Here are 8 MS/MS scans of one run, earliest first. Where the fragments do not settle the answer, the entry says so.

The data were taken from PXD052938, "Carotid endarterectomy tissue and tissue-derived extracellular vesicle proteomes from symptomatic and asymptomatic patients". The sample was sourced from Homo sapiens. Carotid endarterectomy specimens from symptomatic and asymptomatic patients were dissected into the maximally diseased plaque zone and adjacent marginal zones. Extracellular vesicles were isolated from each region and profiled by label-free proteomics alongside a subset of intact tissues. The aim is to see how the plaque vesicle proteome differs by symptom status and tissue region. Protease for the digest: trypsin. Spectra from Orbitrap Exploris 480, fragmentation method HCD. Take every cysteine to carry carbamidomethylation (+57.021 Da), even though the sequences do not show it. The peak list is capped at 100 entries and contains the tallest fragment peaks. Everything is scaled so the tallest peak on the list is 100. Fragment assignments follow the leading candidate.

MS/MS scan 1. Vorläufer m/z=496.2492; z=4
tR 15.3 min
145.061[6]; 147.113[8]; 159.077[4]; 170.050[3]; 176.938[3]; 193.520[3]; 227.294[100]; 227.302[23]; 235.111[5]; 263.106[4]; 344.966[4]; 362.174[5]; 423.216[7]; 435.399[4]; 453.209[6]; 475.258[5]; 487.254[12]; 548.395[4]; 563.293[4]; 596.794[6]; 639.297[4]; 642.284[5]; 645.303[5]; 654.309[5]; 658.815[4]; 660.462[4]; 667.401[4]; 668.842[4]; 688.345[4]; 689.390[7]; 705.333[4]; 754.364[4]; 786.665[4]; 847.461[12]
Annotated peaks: 147.11 y1; 667.40 y5; 596.79 y10^2; 654.31 y11^2; 754.36 y13^2; 263.11 b2; 362.17 b3; 475.26 b4; 645.30 y11-18^2; 235.11 a2
Rank 1: VM(diox)VIVTDGESHDNHRLK
Confidence in the match: possible, 40%
Lower-ranked matches: anything else (possible, 60%)

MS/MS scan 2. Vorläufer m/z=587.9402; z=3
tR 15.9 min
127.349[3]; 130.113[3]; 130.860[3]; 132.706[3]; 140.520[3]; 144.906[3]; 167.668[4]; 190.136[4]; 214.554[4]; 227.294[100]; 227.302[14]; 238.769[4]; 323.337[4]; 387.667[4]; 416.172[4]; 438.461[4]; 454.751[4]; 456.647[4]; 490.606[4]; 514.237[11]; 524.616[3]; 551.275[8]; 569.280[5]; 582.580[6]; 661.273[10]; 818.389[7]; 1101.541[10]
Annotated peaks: 818.39 y7; 1101.54 y10; 551.28 y10^2; 514.24 b6; 661.27 b7; 387.67 b8^2; 416.17 b9^2
Rank 1: RGGDAGM(ox)P(ox)GIEENDLAK
Confidence in the match: possible, 40%
Lower-ranked matches: anything else (possible, 60%)

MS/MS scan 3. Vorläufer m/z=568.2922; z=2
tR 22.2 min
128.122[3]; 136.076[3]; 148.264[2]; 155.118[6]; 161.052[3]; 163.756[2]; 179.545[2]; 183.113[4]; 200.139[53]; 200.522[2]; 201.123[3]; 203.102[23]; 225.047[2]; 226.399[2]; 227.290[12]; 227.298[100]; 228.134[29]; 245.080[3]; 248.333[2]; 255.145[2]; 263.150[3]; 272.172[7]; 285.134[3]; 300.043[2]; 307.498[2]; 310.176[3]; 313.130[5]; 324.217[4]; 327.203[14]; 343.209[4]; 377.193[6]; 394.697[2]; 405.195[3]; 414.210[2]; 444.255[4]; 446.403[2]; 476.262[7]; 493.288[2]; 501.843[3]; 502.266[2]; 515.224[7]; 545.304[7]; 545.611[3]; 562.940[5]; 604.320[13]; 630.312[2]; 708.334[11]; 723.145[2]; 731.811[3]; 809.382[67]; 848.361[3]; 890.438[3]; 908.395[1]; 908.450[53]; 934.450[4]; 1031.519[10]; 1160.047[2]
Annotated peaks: 272.17 y2; 343.21 y3; 444.26 y4; 545.30 y5; 708.33 y6; 809.38 y7; 405.20 y7^2; 908.45 y8; 228.13 b2; 327.20 b3; 255.15 y2-17; 890.44 y8-18; 502.27 y9-18^2; 310.18 b3-17; 200.14 a2; 183.11 VT-18 internal; 201.12 VT internal; 203.10 TT internal
Rank 1: NLVTM(diox)TTAPR
Confidence in the match: probable, 90%
Protein match: Amine oxidase [copper-containing] 3 (AOC3, Q16853); Residues: 207-216

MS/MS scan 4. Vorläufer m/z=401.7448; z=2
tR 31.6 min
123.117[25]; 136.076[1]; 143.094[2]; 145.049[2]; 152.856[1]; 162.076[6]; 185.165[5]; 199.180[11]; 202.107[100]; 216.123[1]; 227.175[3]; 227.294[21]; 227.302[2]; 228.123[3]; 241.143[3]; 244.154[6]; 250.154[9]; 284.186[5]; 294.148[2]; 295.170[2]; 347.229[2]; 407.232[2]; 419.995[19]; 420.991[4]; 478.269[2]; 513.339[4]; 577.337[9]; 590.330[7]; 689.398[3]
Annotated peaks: 347.23 y3; 590.33 y5; 689.40 y6; 185.17 a2
Rank 1: IVGWTVK
Confidence in the match: likely, 75%
Lower-ranked matches: anything else (unlikely, 25%)

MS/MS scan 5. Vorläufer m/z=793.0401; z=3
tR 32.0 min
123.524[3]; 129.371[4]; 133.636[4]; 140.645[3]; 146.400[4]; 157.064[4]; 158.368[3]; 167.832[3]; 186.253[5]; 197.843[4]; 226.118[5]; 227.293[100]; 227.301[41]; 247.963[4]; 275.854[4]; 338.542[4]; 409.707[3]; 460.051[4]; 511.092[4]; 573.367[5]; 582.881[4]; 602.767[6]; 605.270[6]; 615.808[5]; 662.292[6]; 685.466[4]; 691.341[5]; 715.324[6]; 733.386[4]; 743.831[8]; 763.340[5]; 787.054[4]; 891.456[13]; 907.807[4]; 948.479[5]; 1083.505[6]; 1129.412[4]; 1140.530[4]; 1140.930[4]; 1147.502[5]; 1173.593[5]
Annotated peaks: 605.27 y5; 662.29 y6; 763.34 y7; 1147.50 y11; 602.77 y12^2; 715.32 y14^2; 743.83 y15^2; 891.46 b10; 948.48 b11; 1173.59 b13; 1083.51 y11-64; 1140.53 y12-64
Rank 1: TGPP(ox)GPP(ox)GVVGPQGPTGETGPM(ox)GER
Confidence in the match: unlikely, 25%
Lower-ranked matches: TGPP(ox)GPP(ox)GVVGPQGPTGETGP(ox)MGER (unlikely, 5%); anything else (likely, 70%)
Localization is not certain.

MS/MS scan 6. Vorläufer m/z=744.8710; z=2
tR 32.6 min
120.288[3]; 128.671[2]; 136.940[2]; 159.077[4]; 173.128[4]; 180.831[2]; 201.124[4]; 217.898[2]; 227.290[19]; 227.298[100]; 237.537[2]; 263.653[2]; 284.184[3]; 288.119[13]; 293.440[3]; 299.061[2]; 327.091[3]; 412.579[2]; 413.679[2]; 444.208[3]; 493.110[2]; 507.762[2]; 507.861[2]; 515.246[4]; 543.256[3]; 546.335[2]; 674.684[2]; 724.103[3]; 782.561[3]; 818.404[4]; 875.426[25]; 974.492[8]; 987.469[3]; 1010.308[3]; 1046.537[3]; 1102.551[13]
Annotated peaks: 818.40 y8; 875.43 y9; 974.49 y10; 1102.55 y12; 159.08 b2; 288.12 b3; 444.21 b5; 515.25 b6; 543.26 PP(ox)GFAG internal
Rank 1: TGEVGAVGPP(ox)GFAGEK
Confidence in the match: unlikely, 35%
Lower-ranked matches: anything else (likely, 65%)

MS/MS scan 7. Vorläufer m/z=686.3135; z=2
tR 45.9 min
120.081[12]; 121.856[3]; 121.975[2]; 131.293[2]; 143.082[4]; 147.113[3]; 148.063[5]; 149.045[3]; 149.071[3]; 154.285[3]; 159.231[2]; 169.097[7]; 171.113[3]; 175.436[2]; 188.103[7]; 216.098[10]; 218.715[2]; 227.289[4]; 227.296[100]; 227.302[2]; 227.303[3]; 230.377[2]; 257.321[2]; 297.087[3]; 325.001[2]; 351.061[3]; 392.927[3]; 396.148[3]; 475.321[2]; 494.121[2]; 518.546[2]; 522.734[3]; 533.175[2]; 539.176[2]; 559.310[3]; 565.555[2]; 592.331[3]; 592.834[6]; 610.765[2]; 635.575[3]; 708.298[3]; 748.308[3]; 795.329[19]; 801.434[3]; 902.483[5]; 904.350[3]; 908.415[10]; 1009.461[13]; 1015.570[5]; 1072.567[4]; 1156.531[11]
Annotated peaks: nothing assigned
Rank 1: no reliable match

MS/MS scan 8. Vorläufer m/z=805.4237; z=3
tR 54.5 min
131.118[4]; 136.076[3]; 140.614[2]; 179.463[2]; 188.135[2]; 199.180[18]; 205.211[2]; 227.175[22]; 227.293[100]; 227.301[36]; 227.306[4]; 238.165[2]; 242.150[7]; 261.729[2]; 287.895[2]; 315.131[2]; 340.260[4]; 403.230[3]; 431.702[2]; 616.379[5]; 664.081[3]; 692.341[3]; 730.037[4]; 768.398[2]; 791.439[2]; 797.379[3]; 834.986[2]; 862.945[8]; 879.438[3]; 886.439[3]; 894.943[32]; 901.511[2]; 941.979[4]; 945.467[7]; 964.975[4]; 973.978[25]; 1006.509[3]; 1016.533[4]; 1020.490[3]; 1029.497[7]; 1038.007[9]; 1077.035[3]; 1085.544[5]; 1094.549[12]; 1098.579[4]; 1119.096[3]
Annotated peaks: 616.38 y5; 901.51 y8; 1016.53 y9; 894.94 y16^2; 945.47 y17^2; 973.98 y18^2; 1038.01 y19^2; 692.34 y19^3; 1094.55 y20^2; 730.04 y20^3; 227.18 b2; 340.26 b3; 862.95 y16-64^2; 941.98 y18-64^2; 964.98 y18-18^2; 1029.50 y19-17^2; 1085.54 y20-18^2; 199.18 a2; 242.15 LQ internal
Rank 1: ILLQGTPVAQM(ox)TEDAVDAERLK
Confidence in the match: unlikely, 35%
Lower-ranked matches: anything else (likely, 65%)